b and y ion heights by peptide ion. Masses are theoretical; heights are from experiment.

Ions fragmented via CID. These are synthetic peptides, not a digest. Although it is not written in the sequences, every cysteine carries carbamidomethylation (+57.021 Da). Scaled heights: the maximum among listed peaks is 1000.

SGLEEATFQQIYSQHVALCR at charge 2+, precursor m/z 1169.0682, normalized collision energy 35
pic 1133.552 / 1000 [y9];
pic 970.489 / 630 [y8];
pic 755.398 / 520 [y6];
pic 519.271 / 440 [y4];
pic 1246.636 / 370 [y10];
pic 1374.695 / 360 [y11];
pic 1502.753 / 360 [y12];
pic 1818.866 / 240 [b16];
pic 618.339 / 220 [y5];
pic 883.457 / 200 [y7];
pic 875.938 / 160 [y14^2];
pic 911.457 / 160 [y15^2];
pic 1649.822 / 160 [y13];
pic 975.978 / 150 [y16^2];
pic 1204.584 / 140 [b11];
pic 1091.500 / 130 [b10];
pic 448.234 / 120 [y3];
pic 1750.869 / 120 [y14];
pic 945.455 / 100 [b17^2];
pic 1889.903 / 100 [b17];
pic 963.442 / 90 [b9];
pic 1040.500 / 90 [y17^2];
pic 1367.648 / 90 [b12];
pic 1719.797 / 90 [b15];
pic 1125.552 / 80 [y19^2];
pic 688.315 / 70 [b7];
pic 587.267 / 50 [b6];
pic 1097.042 / 50 [y18^2];
pic 1582.738 / 50 [b14];
pic 1821.906 / 50 [y15];
pic 835.383 / 40 [b8];
pic 335.150 / 30 [y2];
pic 1454.680 / 30 [b13];
pic 387.187 / 20 [b4];
pic 516.230 / 20 [b5];
pic 687.851 / 20 [y11^2];
pic 825.414 / 20 [y13^2];
pic 909.936 / 20 [b16^2];
pic 1082.012 / 20 [b19^2];
pic 1950.949 / 20 [y16];
pic 623.822 / 10 [y10^2]

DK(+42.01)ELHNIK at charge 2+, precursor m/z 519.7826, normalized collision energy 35
pic 511.299 / 1000 [y4];
pic 753.425 / 770 [y6];
pic 462.269 / 760 [y7^2];
pic 624.383 / 430 [y5];
pic 415.182 / 410 [b3];
pic 892.452 / 400 [b7];
pic 286.140 / 300 [b2];
pic 374.240 / 280 [y3];
pic 665.325 / 200 [b5];
pic 779.368 / 180 [b6];
pic 260.197 / 70 [y2];
pic 390.188 / 40 [b6^2];
pic 528.266 / 40 [b4];
pic 446.730 / 30 [b7^2];
pic 147.113 / 10 [y1]

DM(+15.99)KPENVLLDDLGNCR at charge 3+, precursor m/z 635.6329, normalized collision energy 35
pic 506.214 / 1000 [y4];
pic 700.342 / 900 [b12^2];
pic 472.231 / 340 [b8^2];
pic 849.352 / 330 [y7];
pic 728.853 / 320 [b13^2];
pic 586.287 / 310 [b10^2];
pic 619.298 / 270 [y5];
pic 528.773 / 250 [b9^2];
pic 449.193 / 230 [y3];
pic 617.260 / 220 [b5];
pic 734.325 / 200 [y6];
pic 785.875 / 180 [b14^2];
pic 821.914 / 180 [y14^2];
pic 830.371 / 170 [b7];
pic 962.436 / 160 [y8];
pic 481.722 / 140 [y8^2];
pic 643.800 / 130 [b11^2];
pic 943.455 / 130 [b8];
pic 415.689 / 120 [b7^2];
pic 757.867 / 120 [y13^2];
pic 587.798 / 110 [y10^2];
pic 865.890 / 110 [b15^2];
pic 335.150 / 90 [y2];
pic 538.264 / 70 [y9^2];
pic 731.303 / 70 [b6];
pic 391.165 / 60 [b3];
pic 644.819 / 40 [y11^2];
pic 1056.539 / 40 [b9];
pic 367.666 / 30 [y6^2];
pic 425.180 / 30 [y7^2];
pic 488.217 / 30 [b4];
pic 263.070 / 20 [b2];
pic 310.153 / 20 [y5^2];
pic 1075.520 / 20 [y9];
pic 1171.566 / 20 [b10];
pic 366.155 / 10 [b6^2]

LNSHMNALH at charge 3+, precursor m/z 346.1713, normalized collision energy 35
pic 462.211 / 1000 [y8^2];
pic 405.190 / 800 [y7^2];
pic 340.198 / 220 [y3];
pic 454.241 / 210 [y4];
pic 156.077 / 90 [y1];
pic 228.134 / 90 [b2];
pic 361.674 / 80 [y6^2];
pic 293.144 / 50 [y5^2];
pic 384.677 / 30 [b7^2];
pic 585.281 / 30 [y5];
pic 441.219 / 20 [b8^2];
pic 452.225 / 20 [b4];
pic 226.616 / 10 [b4^2];
pic 269.161 / 10 [y2];
pic 315.166 / 10 [b3];
pic 768.346 / 10 [b7]